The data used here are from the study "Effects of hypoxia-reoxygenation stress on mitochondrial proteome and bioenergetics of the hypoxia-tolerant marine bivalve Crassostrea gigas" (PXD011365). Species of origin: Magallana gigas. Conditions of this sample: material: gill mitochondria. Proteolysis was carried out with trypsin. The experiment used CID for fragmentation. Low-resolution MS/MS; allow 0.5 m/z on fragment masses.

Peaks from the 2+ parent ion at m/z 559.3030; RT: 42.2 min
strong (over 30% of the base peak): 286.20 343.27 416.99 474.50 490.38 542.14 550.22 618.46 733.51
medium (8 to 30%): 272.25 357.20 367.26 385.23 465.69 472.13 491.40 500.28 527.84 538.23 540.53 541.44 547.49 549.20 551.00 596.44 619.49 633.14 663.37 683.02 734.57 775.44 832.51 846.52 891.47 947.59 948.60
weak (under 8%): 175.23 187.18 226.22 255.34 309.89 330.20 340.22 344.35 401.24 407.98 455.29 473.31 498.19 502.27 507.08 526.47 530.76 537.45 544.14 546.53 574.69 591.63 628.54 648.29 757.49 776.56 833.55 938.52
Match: GLDVDKFAPR
How sure: 0.99
Alternative assignments: none close
Modified residues: none; Chemical formula: C50H80N14O15; Calculated mass: 1116.5928 Da; Precursor mass error: -1.2 ppm; Share of listed intensity explained: 70%; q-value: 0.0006; Observed mass: 1116.591 Da; Residues the ladder does not order: G1-L2
Fragment ions: 175.23 is y1 | 272.25 is y2 | 286.20 is b3 | 309.89 is y5++ | 343.27 is y3 | 357.20 is a4 | 367.26 is b4-H2O | 385.23 is b4 | 416.99 is y7++ | 474.50 is y8++ | 490.38 is y4 | 491.40 is y4 isotope | 500.28 is b5 | 550.22 is parent-H2O++ | 618.46 is y5 | 619.49 is y5 isotope | 628.54 is b6 | 733.51 is y6 | 734.57 is y6 isotope | 757.49 is b7-H2O | 775.44 is b7 | 776.56 is b7 isotope | 832.51 is y7 | 833.55 is y7 isotope | 846.52 is b8 | 947.59 is y8 | 948.60 is y8 isotope